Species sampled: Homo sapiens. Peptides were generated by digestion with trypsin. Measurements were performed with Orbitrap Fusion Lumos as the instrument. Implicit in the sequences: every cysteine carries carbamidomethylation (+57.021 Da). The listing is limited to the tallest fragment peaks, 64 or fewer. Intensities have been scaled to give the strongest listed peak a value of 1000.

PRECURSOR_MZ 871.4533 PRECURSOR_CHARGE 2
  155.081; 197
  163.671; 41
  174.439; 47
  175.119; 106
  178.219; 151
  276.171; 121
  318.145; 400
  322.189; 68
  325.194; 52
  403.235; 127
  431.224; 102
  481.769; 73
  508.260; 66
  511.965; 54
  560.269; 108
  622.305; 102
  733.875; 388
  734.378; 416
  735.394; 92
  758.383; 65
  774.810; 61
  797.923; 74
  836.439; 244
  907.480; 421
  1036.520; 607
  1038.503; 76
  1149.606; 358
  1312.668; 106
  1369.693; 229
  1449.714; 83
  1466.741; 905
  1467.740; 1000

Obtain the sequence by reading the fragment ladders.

A precursor at m/z 871.4533 with charge 2+ means a neutral mass of 1740.892 Da.

From a start of water plus a proton (19.018), the y ions read from the C-terminal end:
y1 175.119: +156.101 = R
y2 322.189: +147.070 = F
y4 622.305: +300.116 = a mass that would fit H + Y, or N + W
y5 735.394: +113.089 = L/I
y6 836.439: +101.045 = T
y7 907.480: +71.041 = A
y8 1036.520: +129.040 = E
y9 1149.606: +113.086 = L/I
y10 1312.668: +163.062 = Y
y11 1369.693: +57.025 = G
y12 1466.741: +97.048 = P
Delta (MH+ - last y): 275.16 = a mass that would fit F + K

These singly charged ions give only part of the sequence: {275.16}PGYLEATL{300.116}FR. L stands for leucine or isoleucine, which have the same mass.

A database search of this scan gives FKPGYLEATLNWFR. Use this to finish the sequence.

FK accounts for the 275.16 gap (calc. 275.163).
NW accounts for the 300.116 gap (calc. 300.122).
Whole peptide: calculated 1740.899 Da, measured 1740.892.

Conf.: 0.99
Peaks accounted for: y1 at 175.12 | y2 at 322.19 | y4 at 622.31 | y5 at 735.39 | y6 at 836.44 | y7 at 907.48 | y8 at 1036.52 | y9 at 1149.61 | y10 at 1312.67 | y11 at 1369.69 | y12 at 1466.74 | y12(2+) at 733.88 | y13(2+) at 797.92 | b2 at 276.17 | y12-NH3 at 1449.71 | int(PG) at 155.08 | int(PGY) at 318.15 | int(PGYLE) at 560.27 | y12(2+) iso1 at 734.38 | y12 iso1 at 1467.74